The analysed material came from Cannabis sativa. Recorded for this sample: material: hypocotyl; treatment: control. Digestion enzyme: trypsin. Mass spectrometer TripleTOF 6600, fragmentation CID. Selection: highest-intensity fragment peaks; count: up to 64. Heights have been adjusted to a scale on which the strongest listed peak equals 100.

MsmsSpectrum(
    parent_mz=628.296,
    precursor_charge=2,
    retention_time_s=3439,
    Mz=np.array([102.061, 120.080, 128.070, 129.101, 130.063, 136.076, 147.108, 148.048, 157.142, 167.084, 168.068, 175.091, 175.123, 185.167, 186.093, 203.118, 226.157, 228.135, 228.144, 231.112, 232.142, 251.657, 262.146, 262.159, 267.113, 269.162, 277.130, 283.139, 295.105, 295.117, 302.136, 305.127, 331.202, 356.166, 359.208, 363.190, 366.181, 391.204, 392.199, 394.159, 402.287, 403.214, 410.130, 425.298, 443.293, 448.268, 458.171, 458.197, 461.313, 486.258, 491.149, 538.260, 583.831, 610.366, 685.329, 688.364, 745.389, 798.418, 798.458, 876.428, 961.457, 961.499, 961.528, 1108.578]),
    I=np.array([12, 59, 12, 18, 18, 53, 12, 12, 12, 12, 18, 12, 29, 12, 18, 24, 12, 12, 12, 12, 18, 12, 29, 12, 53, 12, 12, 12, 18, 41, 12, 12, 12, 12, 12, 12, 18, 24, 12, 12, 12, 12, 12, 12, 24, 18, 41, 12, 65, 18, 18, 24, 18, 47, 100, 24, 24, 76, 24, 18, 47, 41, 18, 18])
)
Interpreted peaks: 175.123: y1, 262.146: y2, 391.204: y3, 538.260: y4, 685.329: y5, 798.418: y6, 961.457: y7, 1108.578: y8, 295.117: b2, 458.171: b3, 231.112: b2-CH4SO, 267.113: a2, 120.080: imm. F, 136.076: imm. Y
Possible identities: {"M[Oxidation]FYLFFESR": "99%"}
PTMs: oxidation on M1
Formula: C61H82N12O15S
Explained intensity: 42%
Bonds covered: 8 of 8
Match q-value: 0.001
Precursor neutral mass: 1254.577 Da